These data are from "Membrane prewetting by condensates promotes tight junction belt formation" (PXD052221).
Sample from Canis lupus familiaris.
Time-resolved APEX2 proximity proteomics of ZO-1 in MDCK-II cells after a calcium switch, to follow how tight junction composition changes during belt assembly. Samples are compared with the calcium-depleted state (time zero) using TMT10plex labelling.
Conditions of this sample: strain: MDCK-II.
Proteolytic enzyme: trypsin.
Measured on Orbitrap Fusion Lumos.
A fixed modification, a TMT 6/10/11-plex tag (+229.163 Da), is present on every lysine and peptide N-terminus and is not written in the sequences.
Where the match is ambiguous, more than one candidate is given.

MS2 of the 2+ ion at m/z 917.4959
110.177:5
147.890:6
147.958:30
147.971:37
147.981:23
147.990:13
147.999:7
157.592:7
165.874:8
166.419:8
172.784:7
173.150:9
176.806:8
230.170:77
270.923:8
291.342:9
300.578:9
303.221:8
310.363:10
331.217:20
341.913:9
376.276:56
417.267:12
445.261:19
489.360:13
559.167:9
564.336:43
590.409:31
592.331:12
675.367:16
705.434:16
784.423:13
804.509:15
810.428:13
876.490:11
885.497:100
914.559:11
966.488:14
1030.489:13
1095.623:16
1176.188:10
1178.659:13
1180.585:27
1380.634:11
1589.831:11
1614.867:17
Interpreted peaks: 376.276: y1 | 489.360: y2 | 590.409: y3 | 705.434: y4 | 804.509: y5 | 1095.623: y7 | 331.217: b1 | 445.261: b2 | 592.331: b3 | 1030.489: b6 | 914.559: y6-H2O | 1178.659: y8-CH4SO | 675.367: b4-CH4SO | 966.488: b6-CH4SO | 1180.585: b8-CH4SO | 303.221: a1 | 417.267: a2 | 564.336: a3 | 885.497: precursor-CH4SO(2+) | 230.170: intact tag
Top hit: TNFM(ox)YQVDTLK
Assignment confidence: firm, 99%
Mods: oxidation on M4 | Chemical formula: C77[13C]8H134N16[15N]2O24S | Monoisotopic mass: 1832.9748 Da | Backbone bonds with an ion: 9 of 10 | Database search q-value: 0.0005 | Measured neutral mass: 1832.977 Da